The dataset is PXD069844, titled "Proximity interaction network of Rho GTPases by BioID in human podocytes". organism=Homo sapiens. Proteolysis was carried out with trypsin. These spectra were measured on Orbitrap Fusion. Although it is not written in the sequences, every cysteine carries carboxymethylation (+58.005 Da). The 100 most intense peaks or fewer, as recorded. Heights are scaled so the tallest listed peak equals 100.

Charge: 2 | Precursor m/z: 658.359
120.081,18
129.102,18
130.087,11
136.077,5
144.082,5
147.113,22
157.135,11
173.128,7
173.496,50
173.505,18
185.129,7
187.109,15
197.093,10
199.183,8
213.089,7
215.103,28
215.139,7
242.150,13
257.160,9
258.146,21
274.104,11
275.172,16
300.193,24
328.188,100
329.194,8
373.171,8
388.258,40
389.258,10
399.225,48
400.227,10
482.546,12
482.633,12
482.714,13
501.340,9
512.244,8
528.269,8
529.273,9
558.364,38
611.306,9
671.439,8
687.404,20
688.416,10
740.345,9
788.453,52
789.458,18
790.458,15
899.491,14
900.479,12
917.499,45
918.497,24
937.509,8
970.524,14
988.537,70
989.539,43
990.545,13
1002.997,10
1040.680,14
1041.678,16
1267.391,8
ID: (+27.99)-SVLAETEGILQK
ID confidence: 90%
Modifications: formylation on the N-terminus | Formula: C57H98N14O21 | Calculated monoisotopic mass: 1314.7031 Da | Backbone bonds with an ion: 10 of 11
Annotated peaks:
| m/z | ion |
|---|---|
| 147.113 | y1 |
| 275.172 | y2 |
| 388.258 | y3 |
| 501.340 | y4 |
| 558.364 | y5 |
| 687.404 | y6 |
| 788.453 | y7 |
| 917.499 | y8 |
| 988.537 | y9 |
| 215.103 | b2 |
| 328.188 | b3 |
| 399.225 | b4 |
| 528.269 | b5 |
| 129.102 | y1-H2O |
| 130.087 | y1-NH3 |
| 257.160 | y2-H2O |
| 258.146 | y2-NH3 |
| 899.491 | y8-H2O |
| 900.479 | y8-NH3 |
| 970.524 | y9-H2O |
| 197.093 | b2-H2O |
| 611.306 | b6-H2O |
| 740.345 | b7-H2O |
| 187.109 | a2 |
| 300.193 | a3 |
| 157.135 | internal-LA-CO |
| 185.129 | internal-LA |
| 242.150 | internal-LQ |
| 329.194 | b3 13C |
| 389.258 | y3 13C |
| 400.227 | b4 13C |
| 789.458 | y7 13C |
| 790.458 | y7 13C2 |
| 918.497 | y8 13C |
| 989.539 | y9 13C |
| 990.545 | y9 13C2 |